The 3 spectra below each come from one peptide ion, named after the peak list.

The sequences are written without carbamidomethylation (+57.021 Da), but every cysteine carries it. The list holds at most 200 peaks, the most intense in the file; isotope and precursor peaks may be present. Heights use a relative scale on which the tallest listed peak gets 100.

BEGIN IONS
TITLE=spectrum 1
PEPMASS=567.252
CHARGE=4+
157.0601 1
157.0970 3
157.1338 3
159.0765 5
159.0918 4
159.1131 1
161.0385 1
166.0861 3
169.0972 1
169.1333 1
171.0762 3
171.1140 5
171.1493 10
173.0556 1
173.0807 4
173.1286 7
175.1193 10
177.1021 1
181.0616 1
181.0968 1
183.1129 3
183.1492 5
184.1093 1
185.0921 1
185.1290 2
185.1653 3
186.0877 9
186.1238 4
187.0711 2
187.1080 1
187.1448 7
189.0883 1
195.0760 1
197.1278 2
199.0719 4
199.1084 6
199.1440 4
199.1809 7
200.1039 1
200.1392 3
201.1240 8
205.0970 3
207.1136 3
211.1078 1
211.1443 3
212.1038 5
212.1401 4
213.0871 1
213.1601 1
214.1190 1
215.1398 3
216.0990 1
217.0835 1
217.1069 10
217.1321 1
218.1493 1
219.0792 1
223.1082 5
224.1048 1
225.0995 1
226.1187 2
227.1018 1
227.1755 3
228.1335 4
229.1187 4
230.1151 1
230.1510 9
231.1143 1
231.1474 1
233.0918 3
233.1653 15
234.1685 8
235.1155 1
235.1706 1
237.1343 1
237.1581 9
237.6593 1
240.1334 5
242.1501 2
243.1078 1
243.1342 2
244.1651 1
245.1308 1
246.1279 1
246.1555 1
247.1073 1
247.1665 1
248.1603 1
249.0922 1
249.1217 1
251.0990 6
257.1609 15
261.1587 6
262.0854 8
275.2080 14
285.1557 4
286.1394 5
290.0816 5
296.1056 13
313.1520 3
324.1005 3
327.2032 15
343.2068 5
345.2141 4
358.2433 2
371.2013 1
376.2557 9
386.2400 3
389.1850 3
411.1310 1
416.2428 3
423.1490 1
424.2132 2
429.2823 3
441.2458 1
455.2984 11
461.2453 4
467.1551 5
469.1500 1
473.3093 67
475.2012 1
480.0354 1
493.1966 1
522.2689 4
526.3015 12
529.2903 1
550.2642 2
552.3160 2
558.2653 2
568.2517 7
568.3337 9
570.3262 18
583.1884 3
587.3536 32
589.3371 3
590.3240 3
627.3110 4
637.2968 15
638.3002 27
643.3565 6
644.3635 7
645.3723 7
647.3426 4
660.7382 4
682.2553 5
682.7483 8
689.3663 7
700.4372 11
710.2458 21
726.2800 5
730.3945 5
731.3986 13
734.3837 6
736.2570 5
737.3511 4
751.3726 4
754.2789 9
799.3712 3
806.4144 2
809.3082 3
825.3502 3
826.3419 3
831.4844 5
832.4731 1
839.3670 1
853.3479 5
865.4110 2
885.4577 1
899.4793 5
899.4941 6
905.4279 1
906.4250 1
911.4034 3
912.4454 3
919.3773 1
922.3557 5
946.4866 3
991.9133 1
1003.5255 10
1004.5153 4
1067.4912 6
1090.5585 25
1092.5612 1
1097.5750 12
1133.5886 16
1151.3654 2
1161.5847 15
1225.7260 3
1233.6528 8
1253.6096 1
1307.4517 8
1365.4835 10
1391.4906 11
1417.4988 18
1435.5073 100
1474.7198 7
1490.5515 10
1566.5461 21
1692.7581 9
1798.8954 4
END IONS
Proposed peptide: AGGVCEGTVCYSGDMLNPTKK + a sodium ion in place of a proton (+21.982 Da) (site open), probability 0.90
Measured neutral mass: 2264.979 Da
Fragment assignments: internal GV 157.0970; internal GT 159.0765; internal PT-CO 171.1140; internal GD 173.0556; internal TV-CO 173.1286; internal PT-H2O 181.0968; internal TV-H2O 183.1129; internal NP-CO 184.1093; b3 186.0877; internal PT 199.1084; internal LN-CO 200.1392; internal TV 201.1240; internal NP 212.1038; internal TK-H2O 212.1401; internal GGV 214.1190; internal LN 228.1335; internal TK 230.1510; y4^2 237.1581; y4^2+i 237.6593; internal ML 245.1308; a4 257.1609; y2 275.2080; b4 285.1557; internal CY-CO 296.1056; internal NPT 313.1520; internal CY 324.1005; internal PTK 327.2032; y3-H2O 358.2433; y3 376.2557; internal VCE[+21.9819] 411.1310; y7^2 416.2428; internal YSGD 423.1490; internal NPTK 441.2458; y4-H2O 455.2984; y4 473.3093; y5-NH3 570.3262; y5 587.3536; y11^2 627.3110; y6 700.4372; b8 754.2789; a9 825.3502; y7 831.4844; b9 853.3479; y16^2 911.4034; y9 1003.5255; y10 1090.5585; y11 1253.6096; b14-H2O 1417.4988

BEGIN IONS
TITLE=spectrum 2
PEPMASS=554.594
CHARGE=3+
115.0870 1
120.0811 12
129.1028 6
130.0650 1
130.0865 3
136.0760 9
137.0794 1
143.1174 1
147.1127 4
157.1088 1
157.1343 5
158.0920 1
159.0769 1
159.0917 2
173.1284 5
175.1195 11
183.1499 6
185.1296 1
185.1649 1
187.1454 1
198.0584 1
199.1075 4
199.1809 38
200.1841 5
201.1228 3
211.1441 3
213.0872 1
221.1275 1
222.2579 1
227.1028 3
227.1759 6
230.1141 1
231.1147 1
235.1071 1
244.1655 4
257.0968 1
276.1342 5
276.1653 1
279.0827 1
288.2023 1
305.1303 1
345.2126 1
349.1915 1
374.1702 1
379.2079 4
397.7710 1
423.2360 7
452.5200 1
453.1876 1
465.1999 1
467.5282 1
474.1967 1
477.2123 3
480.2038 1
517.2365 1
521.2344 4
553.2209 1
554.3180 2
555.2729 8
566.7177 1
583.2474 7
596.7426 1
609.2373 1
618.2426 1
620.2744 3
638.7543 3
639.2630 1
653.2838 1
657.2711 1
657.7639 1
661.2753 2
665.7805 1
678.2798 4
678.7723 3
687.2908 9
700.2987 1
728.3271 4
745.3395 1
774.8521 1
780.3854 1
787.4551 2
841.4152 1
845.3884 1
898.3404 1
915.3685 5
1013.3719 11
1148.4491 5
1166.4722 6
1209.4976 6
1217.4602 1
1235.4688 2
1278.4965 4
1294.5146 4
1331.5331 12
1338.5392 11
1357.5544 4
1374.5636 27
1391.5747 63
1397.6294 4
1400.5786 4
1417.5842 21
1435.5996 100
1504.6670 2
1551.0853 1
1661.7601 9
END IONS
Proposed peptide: IIPEFMLQGGDFTR, carrying a calcium ion in place of two protons (+37.947 Da) at an undetermined site, probability 0.90
Measured neutral mass: 1660.760 Da
Fragment assignments: imm. F 120.0811; y1-H2O 157.1088; y1-NH3 158.0920; y1 175.1195; internal IP-CO 183.1499; internal PE-CO 199.1075; a2 199.1809; a2+i 200.1841; internal IP 211.1441; internal PE 227.1028; b2 227.1759; y2 276.1653; internal PEF 374.1702; y3 423.2360; y10-NH3^2 596.7426; y11-NH3^2 661.2753; y13^2 774.8521; y10 1209.4976; y11 1338.5392; y12-H2O 1417.5842; y12 1435.5996; parent 1661.7601

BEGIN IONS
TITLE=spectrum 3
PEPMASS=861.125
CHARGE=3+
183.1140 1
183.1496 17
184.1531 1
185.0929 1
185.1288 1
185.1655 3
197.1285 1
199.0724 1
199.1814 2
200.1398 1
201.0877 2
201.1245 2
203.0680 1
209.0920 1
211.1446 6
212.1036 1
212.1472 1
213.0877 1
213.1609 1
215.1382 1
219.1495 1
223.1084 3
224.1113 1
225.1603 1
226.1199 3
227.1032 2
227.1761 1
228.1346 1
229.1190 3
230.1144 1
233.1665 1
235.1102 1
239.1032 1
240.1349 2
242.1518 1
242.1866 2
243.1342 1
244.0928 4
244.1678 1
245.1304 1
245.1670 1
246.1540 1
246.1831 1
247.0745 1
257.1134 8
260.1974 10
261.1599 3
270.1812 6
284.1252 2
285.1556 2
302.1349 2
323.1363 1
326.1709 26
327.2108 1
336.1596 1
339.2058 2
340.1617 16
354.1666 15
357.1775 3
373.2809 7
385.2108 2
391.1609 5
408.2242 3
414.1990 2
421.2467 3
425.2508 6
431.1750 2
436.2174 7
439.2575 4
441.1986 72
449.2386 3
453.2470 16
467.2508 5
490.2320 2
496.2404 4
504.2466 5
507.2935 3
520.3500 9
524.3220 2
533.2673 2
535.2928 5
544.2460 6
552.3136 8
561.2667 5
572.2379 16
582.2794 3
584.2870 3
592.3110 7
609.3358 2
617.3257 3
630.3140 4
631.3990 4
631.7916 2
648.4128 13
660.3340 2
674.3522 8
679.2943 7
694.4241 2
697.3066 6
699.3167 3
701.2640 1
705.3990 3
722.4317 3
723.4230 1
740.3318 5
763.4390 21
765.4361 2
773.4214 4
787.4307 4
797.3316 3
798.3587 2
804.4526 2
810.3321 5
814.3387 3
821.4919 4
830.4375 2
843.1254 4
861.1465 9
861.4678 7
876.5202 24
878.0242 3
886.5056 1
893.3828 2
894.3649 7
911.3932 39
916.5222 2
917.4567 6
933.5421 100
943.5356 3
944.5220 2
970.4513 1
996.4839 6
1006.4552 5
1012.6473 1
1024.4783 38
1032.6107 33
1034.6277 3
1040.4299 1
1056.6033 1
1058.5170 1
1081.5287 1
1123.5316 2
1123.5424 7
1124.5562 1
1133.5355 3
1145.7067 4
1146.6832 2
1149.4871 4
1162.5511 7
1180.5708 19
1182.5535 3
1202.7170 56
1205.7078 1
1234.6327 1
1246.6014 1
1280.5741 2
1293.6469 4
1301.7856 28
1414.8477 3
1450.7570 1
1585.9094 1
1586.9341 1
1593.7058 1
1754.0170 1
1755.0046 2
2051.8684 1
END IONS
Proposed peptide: [+27.9949]-VEPIDDMPAGNIVGLVGIDQFLLK, probability 0.90
Elemental formula: C117H189N27O36S
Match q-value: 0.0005
Measured neutral mass: 2580.353 Da
Fragment assignments: internal PI-CO 183.1496; internal PI-CO+i 184.1531; internal IV-CO 185.1655; internal LL-CO 199.1814; internal NI-CO 200.1398; internal EP-H2O 209.0920; internal PI 211.1446; internal PI+i 212.1472; internal IV 213.1609; internal PAG 226.1199; internal EP 227.1032; internal LL 227.1761; internal NI 228.1346; a2 229.1190; internal FL-CO 233.1665; b2-H2O 239.1032; y2-H2O 242.1866; internal DQ 244.0928; internal DM 247.0745; b2 257.1134; y2 260.1974; internal FL 261.1599; internal IVG 270.1812; internal GNI 285.1556; a3 326.1709; b3-H2O 336.1596; internal PAGN 340.1617; b3 354.1666; internal IDQ 357.1775; y3 373.2809; internal VGID 385.2108; internal DQF 391.1609; internal GIDQ 414.1990; a4 439.2575; internal PIDD 441.1986; b4-H2O 449.2386; internal PAGNI 453.2470; b4 467.2508; internal IDQF 504.2466; y4 520.3500; internal PAGNIV 552.3136; internal PIDDM 572.2379; b5 582.2794; y5 648.4128; b6-H2O 679.2943; b6 697.3066; y6 763.4390; b7-H2O 810.3321; y7 876.5202; y8-NH3 916.5222; y8 933.5421; y9 1032.6107; b11-H2O 1149.4871; y11 1202.7170; b12 1280.5741; y12 1301.7856; y17 1754.0170

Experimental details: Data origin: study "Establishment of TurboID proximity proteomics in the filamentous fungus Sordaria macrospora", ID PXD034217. The sample under study is from Sordaria macrospora. Mycelium ground in liquid nitrogen, lysed, SDS-denatured; biotinylated proteins enriched on Strep-Tactin Sepharose, short SDS-PAGE, in-gel trypsin digest, C18 StageTips; nanoLC C18 50 cm, Q Exactive HF, HCD, label-free quantification (MaxQuant). Enzyme used for proteolysis: trypsin. What were the spectra measured on? Q Exactive HF. Peaks come from MaxQuant's processed lists, in which most multiply charged fragments are given as 1+.